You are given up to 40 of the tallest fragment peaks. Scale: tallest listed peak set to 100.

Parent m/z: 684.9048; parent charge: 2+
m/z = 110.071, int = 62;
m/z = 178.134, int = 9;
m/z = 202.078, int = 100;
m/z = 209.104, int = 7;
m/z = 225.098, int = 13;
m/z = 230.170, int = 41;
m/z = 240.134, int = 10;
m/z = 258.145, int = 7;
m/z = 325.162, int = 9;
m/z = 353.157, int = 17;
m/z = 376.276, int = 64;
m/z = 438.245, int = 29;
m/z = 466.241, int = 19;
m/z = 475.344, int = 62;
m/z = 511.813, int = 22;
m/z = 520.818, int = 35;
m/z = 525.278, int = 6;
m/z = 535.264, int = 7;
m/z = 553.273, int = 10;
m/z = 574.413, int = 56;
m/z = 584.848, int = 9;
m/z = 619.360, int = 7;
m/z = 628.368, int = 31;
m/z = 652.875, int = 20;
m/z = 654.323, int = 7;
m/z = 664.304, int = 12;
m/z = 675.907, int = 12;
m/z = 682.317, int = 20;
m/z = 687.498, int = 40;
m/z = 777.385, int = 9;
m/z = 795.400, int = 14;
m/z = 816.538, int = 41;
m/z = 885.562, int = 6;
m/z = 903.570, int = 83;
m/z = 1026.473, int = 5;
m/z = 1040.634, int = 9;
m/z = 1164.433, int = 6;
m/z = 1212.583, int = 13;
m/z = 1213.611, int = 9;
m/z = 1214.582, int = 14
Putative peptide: ISGAHSELVVK(tmt)
Assignment confidence: 0.99
Bonds covered: 10 of 10
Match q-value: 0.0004
Order taken from the database: none
Annotated peaks:
903.570,y6+
376.276,y1+
110.071,imm(H)
475.344,y2+
574.413,y3+
230.170,tag ion
816.538,y5+
687.498,y4+
520.818,y7++
628.368,y10++
438.245,a5+
511.813,y7-H2O++
682.317,b7+
466.241,b5+
353.157,SGAH internal
795.400,b8+
225.098,HS internal
675.907,p-H2O++
664.304,b7-H2O+
553.273,b6+
240.134,b3-H2O+
584.848,y9++
1040.634,y7+
777.385,b8-H2O+
535.264,b6-H2O+
258.145,b3+
654.323,a7+
209.104,AH internal
619.360,y10-H2O++
525.278,a6+
885.562,y6-H2O+

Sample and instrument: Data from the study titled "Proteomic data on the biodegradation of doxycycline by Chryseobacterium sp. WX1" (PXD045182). The sample was obtained from Chryseobacterium sp. P567. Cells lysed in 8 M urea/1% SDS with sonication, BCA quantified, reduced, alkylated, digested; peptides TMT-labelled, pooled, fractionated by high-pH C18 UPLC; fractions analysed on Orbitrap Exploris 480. Digestion was done with trypsin. MS/MS on Orbitrap Exploris 480, fragmentation by HCD.